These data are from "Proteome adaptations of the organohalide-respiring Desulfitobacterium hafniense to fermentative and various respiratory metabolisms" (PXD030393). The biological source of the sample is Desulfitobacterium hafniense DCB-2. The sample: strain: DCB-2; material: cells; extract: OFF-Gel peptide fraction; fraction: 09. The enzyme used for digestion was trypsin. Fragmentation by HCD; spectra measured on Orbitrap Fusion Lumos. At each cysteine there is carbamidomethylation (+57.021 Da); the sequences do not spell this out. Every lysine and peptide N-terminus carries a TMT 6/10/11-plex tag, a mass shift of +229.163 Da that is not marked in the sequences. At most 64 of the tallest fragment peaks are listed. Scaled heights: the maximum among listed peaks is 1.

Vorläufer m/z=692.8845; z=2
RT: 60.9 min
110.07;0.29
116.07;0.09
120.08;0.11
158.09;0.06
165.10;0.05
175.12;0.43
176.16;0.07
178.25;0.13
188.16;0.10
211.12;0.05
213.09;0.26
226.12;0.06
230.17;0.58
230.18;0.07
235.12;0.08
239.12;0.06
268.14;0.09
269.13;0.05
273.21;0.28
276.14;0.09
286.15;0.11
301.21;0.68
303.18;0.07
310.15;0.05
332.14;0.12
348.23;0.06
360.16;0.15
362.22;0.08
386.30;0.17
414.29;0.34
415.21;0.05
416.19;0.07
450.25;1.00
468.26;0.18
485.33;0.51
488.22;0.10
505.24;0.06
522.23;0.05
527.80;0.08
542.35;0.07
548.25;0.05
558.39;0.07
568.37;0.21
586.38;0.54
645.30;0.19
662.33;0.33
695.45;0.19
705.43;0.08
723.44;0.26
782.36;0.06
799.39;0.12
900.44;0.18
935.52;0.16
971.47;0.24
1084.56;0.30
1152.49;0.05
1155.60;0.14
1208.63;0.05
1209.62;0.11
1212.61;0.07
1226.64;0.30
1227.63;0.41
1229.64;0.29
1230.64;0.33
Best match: AIATHPDFQR (secure, 99%)
PTMs: only the fixed ones | Formula: C59[13C]4H98N17[15N]O17 | Calculated monoisotopic mass: 1383.7462 Da | Mass error: +6.0 ppm | Intensity explained: 74% | Bonds covered: 8 of 9 | From protein: GCN5-related N-acetyltransferase (Dhaf_2383, B8FTH8) | Residues: 80-89 | Organism: Desulfitobacterium hafniense | Termini: one end was not made by the enzyme | Residues the ladder does not order: P6-D7
Annotated peaks:
175.12,y(1)
303.18,y(2)
450.25,y(3)
662.33,y(5)
799.39,y(6)
900.44,y(7)
971.47,y(8)
1084.56,y(9)
301.21,b(1)
414.29,b(2)
485.33,b(3)
586.38,b(4)
723.44,b(5)
362.22,b(5)++
935.52,b(7)
468.26,b(7)++
158.09,y(1)-NH3
286.15,y(2)-NH3
548.25,y(4)-NH3
645.30,y(5)-NH3
782.36,y(6)-NH3
568.37,b(4)-H2O
705.43,b(5)-H2O
273.21,a(1)
386.30,a(2)
558.39,a(4)
695.45,a(5)
211.12,internal TH-CO
213.09,internal PD
235.12,internal HP
239.12,internal TH
276.14,internal FQ
310.15,internal ATH
360.16,internal PDF
488.22,internal PDFQ
110.07,immonium H
120.08,immonium F
230.17,cleaved tag